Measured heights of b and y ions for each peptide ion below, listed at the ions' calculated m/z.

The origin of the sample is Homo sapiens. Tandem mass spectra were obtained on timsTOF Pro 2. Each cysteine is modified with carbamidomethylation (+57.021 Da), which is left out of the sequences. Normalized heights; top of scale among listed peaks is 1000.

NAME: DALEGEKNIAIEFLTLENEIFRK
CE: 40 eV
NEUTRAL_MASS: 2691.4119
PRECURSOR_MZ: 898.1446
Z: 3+
#	m/e	rel. int.	label
1	300.155	822	b3
2	429.204	691	b8²⁺
3	450.282	66	y3
4	521.264	776	b10²⁺
5	575.317	803	y9²⁺
6	615.262	487	b6
7	631.859	467	y10²⁺
8	642.328	697	b12²⁺
9	692.409	480	y5
10	715.862	605	b13²⁺
11	772.404	428	b14²⁺
12	806.452	447	y6
13	857.400	296	b8
14	879.470	1000	b16²⁺
15	935.495	546	y7
16	970.484	329	b9
17	975.538	540	y16²⁺
18	1039.586	362	y17²⁺
19	1041.521	428	b10
20	1132.618	171	y19²⁺
21	1149.626	329	y9
22	1409.779	309	y11
23	1538.821	59	y12

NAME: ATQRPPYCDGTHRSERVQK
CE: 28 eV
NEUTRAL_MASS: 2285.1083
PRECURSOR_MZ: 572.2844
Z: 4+
#	m/e	rel. int.	label
1	277.656	628	b5²⁺
2	457.252	829	b4
3	599.326	756	y10²⁺
4	656.839	1000	y11²⁺
5	736.855	768	y12²⁺

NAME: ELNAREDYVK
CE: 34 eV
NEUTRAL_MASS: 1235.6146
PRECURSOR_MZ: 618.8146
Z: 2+
#	m/e	rel. int.	label
1	246.181	1000	y2
2	357.177	511	b3
3	409.245	355	y3
4	584.315	183	b5
5	828.385	667	b7
6	880.452	778	y7
7	991.448	283	b8
8	994.495	444	y8
9	1090.516	444	b9
10	1107.579	333	y9

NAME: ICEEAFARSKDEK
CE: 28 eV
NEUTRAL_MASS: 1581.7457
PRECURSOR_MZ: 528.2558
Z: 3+
#	m/e	rel. int.	label
1	274.122	372	b2
2	276.155	611	y2
3	391.182	375	y3
4	590.801	1000	y10²⁺
5	654.306	382	b11²⁺
6	655.323	874	y11²⁺
7	735.338	718	y12²⁺
8	833.448	365	y7
9	1051.553	203	y9
10	1180.596	146	y10

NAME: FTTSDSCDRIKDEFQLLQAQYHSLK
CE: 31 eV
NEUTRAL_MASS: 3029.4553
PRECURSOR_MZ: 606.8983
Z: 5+
#	m/e	rel. int.	label
1	347.229	406	y3
2	423.727	676	y7²⁺
3	484.288	545	y4
4	487.756	532	y8²⁺
5	544.298	1000	y9²⁺
6	647.351	387	y5
7	775.410	302	y6
8	778.338	41	b13²⁺
9	846.447	396	y7
10	860.439	541	y14²⁺
11	974.505	257	y8
12	1087.589	541	y9
13	1475.801	279	y12

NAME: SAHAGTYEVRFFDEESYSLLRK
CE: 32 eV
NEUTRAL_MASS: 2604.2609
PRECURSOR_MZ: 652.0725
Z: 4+
#	m/e	rel. int.	label
1	296.135	551	b3
2	303.214	425	y2
3	308.711	710	y5²⁺
4	367.172	428	b4
5	390.242	82	y6²⁺
6	416.298	563	y3
7	424.194	253	b5
8	433.758	771	y7²⁺
9	498.280	404	y8²⁺
10	525.242	200	b6
11	529.382	833	y4
12	536.762	522	b10²⁺
13	610.296	420	b11²⁺
14	616.414	628	y5
15	683.831	482	b12²⁺
16	741.344	416	b13²⁺
17	779.477	539	y6
18	805.865	408	b14²⁺
19	817.348	278	b8
20	866.509	874	y7
21	870.387	351	b15²⁺
22	913.903	1000	b16²⁺
23	916.416	310	b9
24	959.489	363	y15²⁺
25	995.434	604	b17²⁺
26	995.552	278	y8
27	1038.950	420	b18²⁺
28	1124.595	212	y9

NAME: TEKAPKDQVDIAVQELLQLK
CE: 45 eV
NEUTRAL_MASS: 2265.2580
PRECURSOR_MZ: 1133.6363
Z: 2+
#	m/e	rel. int.	label
1	430.230	1000	b4
2	501.340	710	y4
3	614.424	559	y5
4	743.466	513	y6
5	1041.630	59	y9
6	1154.714	59	y10

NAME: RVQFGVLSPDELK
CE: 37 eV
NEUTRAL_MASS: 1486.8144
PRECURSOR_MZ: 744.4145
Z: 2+
#	m/e	rel. int.	label
1	260.197	1000	y2
2	601.319	692	y5
3	687.394	744	b6
4	688.351	714	y6
5	800.478	917	b7
6	801.435	511	y7
7	887.510	489	b8
8	1099.589	384	b10
9	1104.594	594	y10
10	1228.632	586	b11
11	1232.652	504	y11
12	1341.716	466	b12

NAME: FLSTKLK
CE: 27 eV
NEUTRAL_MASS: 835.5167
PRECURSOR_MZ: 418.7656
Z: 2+
#	m/e	rel. int.	label
1	260.197	552	y2
2	261.160	557	b2
3	388.292	498	y3
4	489.340	532	y4
5	576.372	1000	y5
6	689.456	512	y6

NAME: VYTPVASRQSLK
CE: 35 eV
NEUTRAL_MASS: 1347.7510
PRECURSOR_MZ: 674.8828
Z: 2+
#	m/e	rel. int.	label
1	263.139	551	b2
2	364.187	487	b3
3	475.287	631	y4
4	718.421	551	y6
5	789.458	380	y7
6	888.526	401	y8
7	985.579	1000	y9
8	1002.537	182	b9
9	1086.627	620	y10

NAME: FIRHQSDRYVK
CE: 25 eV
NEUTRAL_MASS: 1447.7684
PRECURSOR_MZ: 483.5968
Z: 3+
#	m/e	rel. int.	label
1	341.693	506	b5²⁺
2	417.261	591	b3
3	442.722	634	b7²⁺
4	448.235	804	y7²⁺
5	516.765	434	y8²⁺
6	520.773	817	b8²⁺
7	554.320	1000	b4
8	565.346	213	y4
9	594.815	485	y9²⁺
10	602.305	532	b9²⁺
11	651.357	477	y10²⁺
12	651.839	489	b10²⁺
13	680.373	408	y5
14	767.405	532	y6
15	884.437	264	b7
16	895.463	260	y7
17	1040.538	192	b8